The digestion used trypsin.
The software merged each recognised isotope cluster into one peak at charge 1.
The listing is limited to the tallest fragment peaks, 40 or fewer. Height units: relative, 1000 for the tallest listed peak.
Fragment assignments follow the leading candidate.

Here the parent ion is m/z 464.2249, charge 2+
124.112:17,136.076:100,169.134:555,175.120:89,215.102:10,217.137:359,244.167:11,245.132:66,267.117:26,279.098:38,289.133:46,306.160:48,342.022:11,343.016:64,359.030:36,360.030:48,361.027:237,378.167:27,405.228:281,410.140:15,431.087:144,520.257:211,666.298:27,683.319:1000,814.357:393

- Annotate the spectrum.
  136.076 is Imm-Y; 175.120 is y1; 215.102 is int. DV; 217.137 is a2; 245.132 is b2; 279.098 is int. YD; 289.133 is y2-NH3; 306.160 is y2; 378.167 is int. YDV; 405.228 is y3; 410.140 is int. MYD; 520.257 is y4; 666.298 is y5-NH3; 683.319 is y5; 814.357 is y6

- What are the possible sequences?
  - LMYDVMR [0.99]